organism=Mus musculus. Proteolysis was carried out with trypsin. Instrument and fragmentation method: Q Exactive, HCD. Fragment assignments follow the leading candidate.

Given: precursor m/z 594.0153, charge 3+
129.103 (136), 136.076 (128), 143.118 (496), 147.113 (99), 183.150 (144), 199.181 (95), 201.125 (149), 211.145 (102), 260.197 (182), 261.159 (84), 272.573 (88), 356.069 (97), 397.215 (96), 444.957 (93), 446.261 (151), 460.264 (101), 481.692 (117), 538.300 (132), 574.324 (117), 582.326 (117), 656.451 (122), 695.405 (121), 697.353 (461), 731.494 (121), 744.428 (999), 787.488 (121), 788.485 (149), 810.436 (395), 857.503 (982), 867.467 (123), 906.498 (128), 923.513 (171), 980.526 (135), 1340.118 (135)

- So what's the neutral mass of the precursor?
  With 1.00728 as the proton mass, (m/z − 1.00728) × 3 = 1779.024 Da.

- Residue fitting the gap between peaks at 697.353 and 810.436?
  gap=113.083; residue=leucine or isoleucine (L/I); residue mass=113.084

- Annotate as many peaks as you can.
  y1+: 147.113
y2+: 260.197
y4+: 446.261
y5+: 574.324
y7+: 744.428
y8+: 857.503
b6+: 697.353
b7+: 810.436
b8+: 923.513
y1-H2O+: 129.103
b7-NH3++: 397.215
b8-NH3+: 906.498
a2+: 201.125

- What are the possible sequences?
  DIKPENLLLGLQGELK
Assignment confidence: 0.99